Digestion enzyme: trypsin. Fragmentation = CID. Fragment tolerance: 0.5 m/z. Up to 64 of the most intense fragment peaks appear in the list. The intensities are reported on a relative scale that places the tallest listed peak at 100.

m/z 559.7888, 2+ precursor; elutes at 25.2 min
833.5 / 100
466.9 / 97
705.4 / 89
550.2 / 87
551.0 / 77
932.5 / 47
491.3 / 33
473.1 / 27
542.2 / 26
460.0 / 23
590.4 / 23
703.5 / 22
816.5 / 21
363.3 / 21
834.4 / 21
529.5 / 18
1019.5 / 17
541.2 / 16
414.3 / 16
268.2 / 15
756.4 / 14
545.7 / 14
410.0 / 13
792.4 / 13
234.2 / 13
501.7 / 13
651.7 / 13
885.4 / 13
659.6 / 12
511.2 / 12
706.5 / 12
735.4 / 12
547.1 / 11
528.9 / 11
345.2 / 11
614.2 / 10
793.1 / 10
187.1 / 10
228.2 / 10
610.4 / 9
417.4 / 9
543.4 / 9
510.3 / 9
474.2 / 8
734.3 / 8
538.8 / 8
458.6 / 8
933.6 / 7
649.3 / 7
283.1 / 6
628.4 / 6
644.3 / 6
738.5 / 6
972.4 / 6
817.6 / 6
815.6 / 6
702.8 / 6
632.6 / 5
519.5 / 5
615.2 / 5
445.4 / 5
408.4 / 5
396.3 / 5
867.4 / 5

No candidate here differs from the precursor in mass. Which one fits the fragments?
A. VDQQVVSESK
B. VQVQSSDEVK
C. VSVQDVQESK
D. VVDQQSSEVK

C = VSVQDVQESK. Ion matches (b and y): 7 for A, 7 for B, 18 for C and 3 for D.

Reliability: 99%
Fragment assignments:
833.5  y7
466.9  y8^2
705.4  y6
932.5  y8
491.3  y4
590.4  y5
363.3  y3
834.4  y7 iso1
1019.5  y9
414.3  b4
268.2  b3-H2O
756.4  b7
234.2  y2
885.4  b8
706.5  y6 iso1
345.2  y3-H2O
187.1  b2
610.4  b6-H2O
417.4  y7^2
510.3  y9^2
933.6  y8 iso1
628.4  b6
738.5  b7-H2O
972.4  b9
815.6  y7-H2O
408.4  y7-H2O^2
396.3  b4-H2O
867.4  b8-H2O